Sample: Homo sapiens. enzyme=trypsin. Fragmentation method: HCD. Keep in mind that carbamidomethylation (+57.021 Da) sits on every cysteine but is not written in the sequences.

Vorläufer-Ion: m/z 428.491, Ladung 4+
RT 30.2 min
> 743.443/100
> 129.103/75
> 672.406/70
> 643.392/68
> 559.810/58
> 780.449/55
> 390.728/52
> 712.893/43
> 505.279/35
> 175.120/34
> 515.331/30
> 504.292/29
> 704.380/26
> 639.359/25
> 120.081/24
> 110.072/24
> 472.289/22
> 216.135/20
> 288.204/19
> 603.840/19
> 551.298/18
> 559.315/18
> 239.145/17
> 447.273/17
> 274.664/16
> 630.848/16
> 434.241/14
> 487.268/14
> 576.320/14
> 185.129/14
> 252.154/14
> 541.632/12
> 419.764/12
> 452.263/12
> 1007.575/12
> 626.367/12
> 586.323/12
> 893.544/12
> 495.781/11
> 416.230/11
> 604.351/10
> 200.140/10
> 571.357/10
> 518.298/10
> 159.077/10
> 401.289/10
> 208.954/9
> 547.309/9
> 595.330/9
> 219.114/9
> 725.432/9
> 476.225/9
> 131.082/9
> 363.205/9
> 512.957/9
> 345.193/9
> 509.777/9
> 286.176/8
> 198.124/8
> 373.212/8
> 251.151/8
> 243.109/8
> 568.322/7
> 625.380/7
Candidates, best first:
* ASKFAAQNLHQNLIR - 0.99
Calculated mass: 1709.9325 Da
Intensity explained: 60%
Cleavages seen: 14 of 14
Observed mass: 1709.935 Da
Assignments:
> 743.443/100 "n/a"
> 129.103/75 "n/a"
> 672.406/70 "n/a"
> 643.392/68 "y5"
> 559.810/58 "y9-NH3(2+)"
> 780.449/55 "y6"
> 390.728/52 "y6(2+)"
> 712.893/43 "y12(2+)"
> 505.279/35 "b5"
> 175.120/34 "y1"
> 515.331/30 "y4"
> 504.292/29 "y8(2+)"
> 704.380/26 "b7"
> 639.359/25 "y11(2+)"
> 120.081/24 "immonium F"
> 110.072/24 "immonium H"
> 472.289/22 "n/a"
> 216.135/20 "internal SK"
> 288.204/19 "y2"
> 603.840/19 "y10(2+)"
> 551.298/18 "n/a"
> 559.315/18 "n/a"
> 239.145/17 "n/a"
> 447.273/17 "y7(2+)"
> 274.664/16 "n/a"
> 630.848/16 "y11-NH3(2+)"
> 434.241/14 "b4"
> 487.268/14 "b5-H2O"
> 576.320/14 "b6"
> 185.129/14 "n/a"
> 252.154/14 "n/a"
> 541.632/12 "n/a"
> 419.764/12 "n/a"
> 452.263/12 "n/a"
> 1007.575/12 "y8"
> 626.367/12 "y5-NH3"
> 586.323/12 "n/a"
> 893.544/12 "n/a"
> 495.781/11 "y8-NH3(2+)"
> 416.230/11 "b4-H2O"
> 604.351/10 "n/a"
> 200.140/10 "n/a"
> 571.357/10 "n/a"
> 518.298/10 "y13(3+)"
> 159.077/10 "b2"
> 401.289/10 "y3"
> 208.954/9 "n/a"
> 547.309/9 "y14(3+)"
> 595.330/9 "y10-NH3(2+)"
> 219.114/9 "internal FA"
> 725.432/9 "n/a"
> 476.225/9 "n/a"
> 131.082/9 "a2"
> 363.205/9 "internal SKF"
> 512.957/9 "n/a"
> 345.193/9 "internal SKF-H2O"
> 509.777/9 "n/a"
> 286.176/8 "n/a"
> 198.124/8 "internal SK-H2O"
> 373.212/8 "n/a"
> 251.151/8 "internal LH"
> 243.109/8 "internal QN"
> 568.322/7 "y9(2+)"
> 625.380/7 "n/a"